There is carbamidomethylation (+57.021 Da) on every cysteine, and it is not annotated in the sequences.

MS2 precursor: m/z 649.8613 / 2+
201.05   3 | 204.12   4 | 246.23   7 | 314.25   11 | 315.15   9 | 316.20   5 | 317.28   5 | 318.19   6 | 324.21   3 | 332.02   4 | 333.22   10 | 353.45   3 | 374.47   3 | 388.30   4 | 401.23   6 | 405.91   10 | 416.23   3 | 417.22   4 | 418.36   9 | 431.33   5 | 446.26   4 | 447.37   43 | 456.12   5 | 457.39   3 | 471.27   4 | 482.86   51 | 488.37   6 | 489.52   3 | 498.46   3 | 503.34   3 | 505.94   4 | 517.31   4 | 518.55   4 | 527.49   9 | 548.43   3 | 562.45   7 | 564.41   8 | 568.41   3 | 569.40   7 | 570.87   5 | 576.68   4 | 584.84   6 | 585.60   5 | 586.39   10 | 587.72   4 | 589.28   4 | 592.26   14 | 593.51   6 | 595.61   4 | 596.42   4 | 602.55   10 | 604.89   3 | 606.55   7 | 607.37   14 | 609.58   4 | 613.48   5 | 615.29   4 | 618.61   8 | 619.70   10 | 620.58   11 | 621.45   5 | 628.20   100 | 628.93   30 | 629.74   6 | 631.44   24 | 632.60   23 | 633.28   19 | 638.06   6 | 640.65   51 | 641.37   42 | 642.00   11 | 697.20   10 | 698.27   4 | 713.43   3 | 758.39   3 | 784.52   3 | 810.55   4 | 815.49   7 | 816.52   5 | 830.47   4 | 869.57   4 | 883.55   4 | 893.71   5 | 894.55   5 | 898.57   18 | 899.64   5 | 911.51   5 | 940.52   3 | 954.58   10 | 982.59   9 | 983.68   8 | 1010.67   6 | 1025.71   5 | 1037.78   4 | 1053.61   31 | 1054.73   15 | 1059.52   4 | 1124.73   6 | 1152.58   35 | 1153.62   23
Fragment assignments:
m/z 246.23: y2
m/z 317.28: y3
m/z 388.30: y4
m/z 602.55: y6
m/z 898.57: y9
m/z 1054.73: y10
m/z 401.23: b3
m/z 569.40: b5
m/z 810.55: b7
m/z 405.91: b7(2+)
m/z 911.51: b8
m/z 982.59: b9
m/z 1053.61: b10
m/z 527.49: b10(2+)
m/z 1152.58: b11
m/z 713.43: y7-17
m/z 784.52: y8-17
m/z 883.55: a8
m/z 954.58: a9
m/z 640.65: precursor-18(2+)
m/z 899.64: y9+i
m/z 1153.62: b11+i
Rank 1: (+43.01)-SNRPAQLTAAVK (0.50); or something unlisted (0.50)
Observed mass: 1297.708 Da

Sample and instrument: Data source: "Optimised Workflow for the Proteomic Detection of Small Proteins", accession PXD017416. The origin of the sample is Bacillus subtilis subsp. subtilis str. 168. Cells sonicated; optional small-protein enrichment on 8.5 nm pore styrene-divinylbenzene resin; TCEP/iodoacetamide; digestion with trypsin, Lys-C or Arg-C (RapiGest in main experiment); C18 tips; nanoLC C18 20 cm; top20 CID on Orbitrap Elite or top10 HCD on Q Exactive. Conditions of this sample: strain: 168 trp+; material: cells; extract: Lys-C digest; method: LTQ Orbitrap Elite, CID. Cleaved with trypsin. Spectra were acquired by CID fragmentation. Fragment m/z values are accurate only to about 0.5.